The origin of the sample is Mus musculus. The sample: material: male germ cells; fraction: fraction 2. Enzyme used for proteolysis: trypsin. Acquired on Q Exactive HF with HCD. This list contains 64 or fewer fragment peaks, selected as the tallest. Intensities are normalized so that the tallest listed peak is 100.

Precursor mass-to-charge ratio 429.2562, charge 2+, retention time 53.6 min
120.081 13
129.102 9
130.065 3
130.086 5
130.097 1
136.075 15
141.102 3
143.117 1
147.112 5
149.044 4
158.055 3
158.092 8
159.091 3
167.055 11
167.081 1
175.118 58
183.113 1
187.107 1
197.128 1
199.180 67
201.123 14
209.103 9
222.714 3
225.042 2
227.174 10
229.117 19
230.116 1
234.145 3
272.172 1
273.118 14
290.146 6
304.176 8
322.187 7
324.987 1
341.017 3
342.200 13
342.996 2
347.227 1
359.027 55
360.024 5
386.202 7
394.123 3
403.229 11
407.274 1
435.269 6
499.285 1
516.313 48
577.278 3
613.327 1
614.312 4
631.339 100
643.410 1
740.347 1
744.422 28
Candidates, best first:
  IIDLIDR: 0.50
  LLDLIDR: 0.50
Fragment matches under the best match:
158.092  y1-NH3
175.118  y1
199.180  a2
201.123  internal-ID-CO
227.174  b2
229.117  internal-ID
273.118  y2-NH3
290.146  y2
342.200  b3
386.202  y3-NH3
403.229  y3
499.285  y4-NH3
516.313  y4
613.327  y5-H2O
614.312  y5-NH3
631.339  y5
744.422  y6
Another precursor seems to contribute: HALIIYDDLSK, 3+, precursor 429.90. Ions: y1 147.112, b2 209.103, y2 234.145, b3 322.187, y3 347.227, b4 435.269, y5 577.278, y6 740.347